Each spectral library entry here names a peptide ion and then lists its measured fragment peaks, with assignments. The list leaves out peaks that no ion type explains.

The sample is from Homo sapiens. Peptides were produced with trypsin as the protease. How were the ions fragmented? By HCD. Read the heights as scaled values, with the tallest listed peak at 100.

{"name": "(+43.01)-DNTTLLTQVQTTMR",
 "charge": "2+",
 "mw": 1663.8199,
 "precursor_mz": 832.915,
 "Mz": [964.488, 1077.572, 457.168, 570.252, 1190.658, 636.312, 863.441, 735.382, 508.255, 1291.703, 374.130, 588.261, 356.121, 475.177, 175.119, 701.343, 273.083, 407.208, 306.159, 1059.554, 946.480, 802.393],
 "y": [100, 85, 78, 75, 35, 32, 32, 30, 27, 21, 20, 20, 20, 19, 15, 13, 12, 11, 9, 9, 8, 8],
 "ion": ["y8", "y9", "b4-H2O", "b5-H2O", "y10", "y5", "y7", "y6", "y4", "y11", "b3", "b5", "b3-H2O", "b4", "y1", "b6", "b2", "y3", "y2", "y9-H2O", "y8-H2O", "b7"]}
ID confidence: 99%